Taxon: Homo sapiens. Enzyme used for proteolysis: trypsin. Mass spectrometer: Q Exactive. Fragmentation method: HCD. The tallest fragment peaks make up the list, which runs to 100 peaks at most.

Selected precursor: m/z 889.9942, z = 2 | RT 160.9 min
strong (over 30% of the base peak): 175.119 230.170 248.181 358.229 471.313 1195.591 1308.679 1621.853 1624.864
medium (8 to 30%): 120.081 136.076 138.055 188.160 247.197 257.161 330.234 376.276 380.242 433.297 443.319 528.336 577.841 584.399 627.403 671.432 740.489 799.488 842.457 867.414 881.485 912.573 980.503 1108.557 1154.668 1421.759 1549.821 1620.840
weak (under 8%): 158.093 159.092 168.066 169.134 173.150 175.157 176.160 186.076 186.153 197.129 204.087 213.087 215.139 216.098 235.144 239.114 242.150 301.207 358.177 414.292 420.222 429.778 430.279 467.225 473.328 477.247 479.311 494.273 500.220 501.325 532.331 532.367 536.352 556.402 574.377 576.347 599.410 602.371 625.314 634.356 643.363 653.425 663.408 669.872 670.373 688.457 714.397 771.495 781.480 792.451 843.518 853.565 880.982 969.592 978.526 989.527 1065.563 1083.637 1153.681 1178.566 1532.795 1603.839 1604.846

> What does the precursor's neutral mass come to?
Using (m/z − 1.00728) × 2, the mass is 1777.974 Da.

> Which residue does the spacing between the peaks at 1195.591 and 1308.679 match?
The gap is 113.088, which matches leucine or isoleucine (L/I), residue mass 113.084.

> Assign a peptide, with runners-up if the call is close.
[TMT6plex]-QLISQIGNAMGYVR (confidence 99%)

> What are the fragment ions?
- immonium Y, 136.08
- y1-17, 158.09
- y1, 175.12
- int. SQ, 216.10
- whole tag, 230.17
- int. QI, 242.15
- y2-17, 257.16
- a1, 330.23
- b1, 358.23
- y3-17, 420.22
- a2, 443.32
- b2, 471.31
- y4-17, 477.25
- y4, 494.27
- a3, 556.40
- b3, 584.40
- y5, 625.31
- b4-18, 653.43
- b4, 671.43
- a5, 771.50
- b5-18, 781.48
- b5, 799.49
- y8, 867.41
- prec-18^2, 880.98
- prec-17^2, 881.49
- b6, 912.57
- b7, 969.59
- y9, 980.50
- b8, 1083.64
- y10, 1108.56
- b9, 1154.67
- y11-17, 1178.57
- y11, 1195.59
- y12, 1308.68
- y13, 1421.76